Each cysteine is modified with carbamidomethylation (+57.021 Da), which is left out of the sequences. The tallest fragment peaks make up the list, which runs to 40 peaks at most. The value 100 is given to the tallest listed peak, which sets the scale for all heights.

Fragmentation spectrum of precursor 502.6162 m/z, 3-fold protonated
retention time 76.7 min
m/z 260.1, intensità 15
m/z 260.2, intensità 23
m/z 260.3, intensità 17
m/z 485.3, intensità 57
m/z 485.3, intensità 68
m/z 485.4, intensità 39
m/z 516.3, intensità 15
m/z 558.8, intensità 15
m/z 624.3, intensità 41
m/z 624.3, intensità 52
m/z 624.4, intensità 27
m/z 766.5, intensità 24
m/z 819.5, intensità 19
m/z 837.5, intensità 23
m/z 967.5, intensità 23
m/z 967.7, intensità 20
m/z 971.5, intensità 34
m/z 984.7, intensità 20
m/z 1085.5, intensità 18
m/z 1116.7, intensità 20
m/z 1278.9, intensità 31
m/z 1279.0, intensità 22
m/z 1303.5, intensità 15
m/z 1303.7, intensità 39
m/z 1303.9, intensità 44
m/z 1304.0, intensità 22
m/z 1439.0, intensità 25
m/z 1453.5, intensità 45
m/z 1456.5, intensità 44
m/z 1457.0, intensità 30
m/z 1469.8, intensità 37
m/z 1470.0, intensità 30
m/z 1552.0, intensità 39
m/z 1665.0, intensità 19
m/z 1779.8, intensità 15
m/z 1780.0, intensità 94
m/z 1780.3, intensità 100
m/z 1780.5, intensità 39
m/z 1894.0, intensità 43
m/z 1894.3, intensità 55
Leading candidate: IANTVGIASYEVLR
Estimated confidence: tentative
Precursor neutral mass: 1504.827 Da
Peaks accounted for: {"516.3": "y4", "766.5": "y6", "837.5": "y7", "819.5": "y7-H2O"}

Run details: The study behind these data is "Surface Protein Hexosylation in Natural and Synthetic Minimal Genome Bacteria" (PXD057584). The study covers Mycoplasmoides genitalium G37 and Mycoplasma mycoides subsp. capri str. GM12. Sample details: strain: JCVI-Syn3A; material: membrane-enriched cell fraction; genotype: synthetic minimal genome; medium: SP4 medium with 3 mg/mL maltose; time: stationary phase; extract: trypsin/Lys-C digest, C18 cleanup. The proteins had been digested by trypsin. Instrument of acquisition: LTQ Orbitrap Velos Pro. Fragment tolerance: 0.5 m/z.